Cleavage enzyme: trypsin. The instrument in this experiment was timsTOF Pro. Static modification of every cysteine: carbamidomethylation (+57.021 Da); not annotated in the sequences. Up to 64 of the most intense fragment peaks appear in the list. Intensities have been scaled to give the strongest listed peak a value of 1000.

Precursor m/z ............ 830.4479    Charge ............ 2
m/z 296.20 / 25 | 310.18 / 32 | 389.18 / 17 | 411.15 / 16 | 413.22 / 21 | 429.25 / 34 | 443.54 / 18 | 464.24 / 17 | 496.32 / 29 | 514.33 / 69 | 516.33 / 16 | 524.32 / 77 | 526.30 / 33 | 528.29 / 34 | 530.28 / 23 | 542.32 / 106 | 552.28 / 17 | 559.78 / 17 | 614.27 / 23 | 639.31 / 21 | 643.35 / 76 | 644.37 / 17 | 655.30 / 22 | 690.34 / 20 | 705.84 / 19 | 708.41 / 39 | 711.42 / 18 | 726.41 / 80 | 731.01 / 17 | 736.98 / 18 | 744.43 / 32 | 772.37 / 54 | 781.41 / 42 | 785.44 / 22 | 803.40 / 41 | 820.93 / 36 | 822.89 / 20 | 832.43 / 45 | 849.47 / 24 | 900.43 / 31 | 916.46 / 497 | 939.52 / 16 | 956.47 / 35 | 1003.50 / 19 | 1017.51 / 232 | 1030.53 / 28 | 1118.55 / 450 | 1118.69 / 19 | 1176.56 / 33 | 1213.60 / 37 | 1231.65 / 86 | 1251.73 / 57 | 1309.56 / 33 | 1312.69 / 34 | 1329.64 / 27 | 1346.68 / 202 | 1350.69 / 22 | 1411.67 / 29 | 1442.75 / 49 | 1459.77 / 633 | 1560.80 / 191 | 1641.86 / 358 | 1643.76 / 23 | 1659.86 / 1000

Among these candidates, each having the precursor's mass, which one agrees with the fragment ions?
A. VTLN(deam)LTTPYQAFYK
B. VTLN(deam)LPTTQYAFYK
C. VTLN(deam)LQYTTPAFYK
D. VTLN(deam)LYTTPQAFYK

A = VTLN(deam)LTTPYQAFYK. b and y ion matches: 12 for A, 9 for B, 9 for C and 9 for D.

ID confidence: 90%
Peaks accounted for: 296.20 is b3-H2O | 310.18 is y2 | 389.18 is int(PYQ) | 514.33 is a5 | 524.32 is b5-H2O | 528.29 is y4 | 542.32 is b5 | 559.78 is y9++ | 639.31 is y5-NH3 | 726.41 is b7-H2O | 744.43 is b7 | 916.46 is y7 | 1017.51 is y8 | 1118.55 is y9 | 1231.65 is y10 | 1329.64 is y11-NH3 | 1346.68 is y11 | 1350.69 is b12 | 1442.75 is y12-NH3 | 1459.77 is y12 | 1560.80 is y13